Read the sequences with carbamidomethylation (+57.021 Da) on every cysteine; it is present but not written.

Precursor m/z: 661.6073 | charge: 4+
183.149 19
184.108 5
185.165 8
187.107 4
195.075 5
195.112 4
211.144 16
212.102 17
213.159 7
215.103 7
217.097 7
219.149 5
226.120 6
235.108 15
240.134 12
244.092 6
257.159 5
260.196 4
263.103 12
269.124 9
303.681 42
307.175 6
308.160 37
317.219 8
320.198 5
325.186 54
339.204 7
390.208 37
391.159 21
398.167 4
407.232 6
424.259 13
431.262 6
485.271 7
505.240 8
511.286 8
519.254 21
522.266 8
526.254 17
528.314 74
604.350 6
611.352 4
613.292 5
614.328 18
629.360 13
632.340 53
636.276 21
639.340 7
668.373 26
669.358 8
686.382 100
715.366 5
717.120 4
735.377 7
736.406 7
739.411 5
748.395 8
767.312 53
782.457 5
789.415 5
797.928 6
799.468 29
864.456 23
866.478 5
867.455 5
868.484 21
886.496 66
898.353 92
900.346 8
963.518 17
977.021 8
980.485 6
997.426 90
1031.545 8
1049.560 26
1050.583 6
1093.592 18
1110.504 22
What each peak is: {"y7": 686.382, "y5": 528.314, "y9": 886.496, "b5": 632.340, "b5-17^2+": 308.160, "y8": 799.468, "y7-18": 668.373, "y10": 1049.560, "b3": 391.159, "y9-18": 868.484, "b4": 519.254, "internal LP-28": 183.149, "b5-18": 614.328, "internal LP": 211.144, "a2": 235.108, "y6": 629.360, "b2": 263.103, "internal PNG": 269.124, "y3": 317.219, "y10-18": 1031.545, "y7-17": 669.358, "y5-17": 511.286, "b13^2+": 748.395, "internal DQKL": 485.271, "internal LPQ": 339.204, "b14^2+": 797.928, "internal PQ": 226.120, "internal DQ": 244.092, "y4": 431.262, "internal QK": 257.159, "b14-17^2+": 789.415, "y6-18": 611.352, "y2": 260.196, "internal PQGD": 398.167}
Ranking:
  FDQKLPQGDKPLQVYSLGTPNGLK: very strong, 99%
Chemical formula: C120H191N31O36 | Precursor mass error: -2.5 ppm | Explained intensity: 49% | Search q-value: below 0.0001 | Residues whose order the peaks leave open: F1-D2, P6-Q13, L23-K24
Probably mixed in: NPIVMMMDSGAR, charge 2, m/z 661.31; its peaks: b2 212.102, b3 325.186, y4 390.208, y6 636.276, y7 767.312, y8 898.353, y9 997.426, y10 1110.504

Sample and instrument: organism=Streptococcus mutans serotype C. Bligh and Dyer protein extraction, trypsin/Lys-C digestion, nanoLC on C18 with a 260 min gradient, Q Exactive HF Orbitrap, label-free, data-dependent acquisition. The sample: material: cytoplasmic membrane; medium: Terleckyj defined medium; genotype: wild type. Digestion was done with trypsin. MS used: Q Exactive HF.